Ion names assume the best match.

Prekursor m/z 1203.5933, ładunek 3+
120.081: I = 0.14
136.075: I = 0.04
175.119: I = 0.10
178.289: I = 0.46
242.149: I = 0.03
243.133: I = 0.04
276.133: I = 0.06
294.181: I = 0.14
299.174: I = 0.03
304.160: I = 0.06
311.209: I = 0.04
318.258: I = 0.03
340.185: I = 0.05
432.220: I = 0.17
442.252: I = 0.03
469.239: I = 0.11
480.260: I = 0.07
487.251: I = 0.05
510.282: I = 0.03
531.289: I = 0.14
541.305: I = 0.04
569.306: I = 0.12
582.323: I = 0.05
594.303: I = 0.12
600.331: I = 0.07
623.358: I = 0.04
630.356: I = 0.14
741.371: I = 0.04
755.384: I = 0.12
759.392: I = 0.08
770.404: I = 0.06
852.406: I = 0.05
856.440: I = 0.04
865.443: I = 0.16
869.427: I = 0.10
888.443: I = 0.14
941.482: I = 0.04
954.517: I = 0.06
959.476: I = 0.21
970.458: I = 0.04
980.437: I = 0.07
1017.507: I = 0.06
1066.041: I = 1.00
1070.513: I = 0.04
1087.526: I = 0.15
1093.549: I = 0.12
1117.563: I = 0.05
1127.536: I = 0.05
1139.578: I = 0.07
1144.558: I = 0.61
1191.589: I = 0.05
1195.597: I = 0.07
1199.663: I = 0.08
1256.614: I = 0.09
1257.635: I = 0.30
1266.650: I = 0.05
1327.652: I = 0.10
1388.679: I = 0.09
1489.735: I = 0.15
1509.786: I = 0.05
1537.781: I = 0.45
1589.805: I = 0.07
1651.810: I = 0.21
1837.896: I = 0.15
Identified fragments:
y1 +R 175.119
y2 +E 304.160
y3 +Q 432.220
y4 +V 531.289
y5 +V 630.356
y6 +E 759.392
y7 +E 888.443
y8 +A 959.476
y9 +Q 1087.526
y10 +G 1144.558
y11 +L 1257.635
y12 +M 1388.679
y13 +T 1489.735
b6 487.251
b7 +L 600.331
b13 1199.663
y9-17 1070.513
y10-17 1127.536
b6-18 469.239
b7-18 582.323
b9-18 770.404
b11-18 954.517
int LE 243.133
imm F 120.081
Plausible peptides:
- ASGASILSTLANLEGEETFEVTMLGQAEEVVQER (90%)
Modified residues: none; Precursor error: +0.5 ppm; Bond coverage: 16 of 33; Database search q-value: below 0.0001; From protein: T-complex protein 1 subunit alpha (Tcp1, P11983); Organism: Mus musculus; Precursor neutral mass: 3607.758 Da

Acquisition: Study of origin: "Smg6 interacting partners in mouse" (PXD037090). Sampled organism(s): Mus musculus. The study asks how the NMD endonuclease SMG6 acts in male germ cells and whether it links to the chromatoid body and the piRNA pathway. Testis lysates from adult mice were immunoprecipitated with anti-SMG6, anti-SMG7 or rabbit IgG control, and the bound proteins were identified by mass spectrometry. The proteins had been digested by trypsin. The measurements used LTQ Orbitrap Elite as the mass spectrometer and HCD for fragmentation.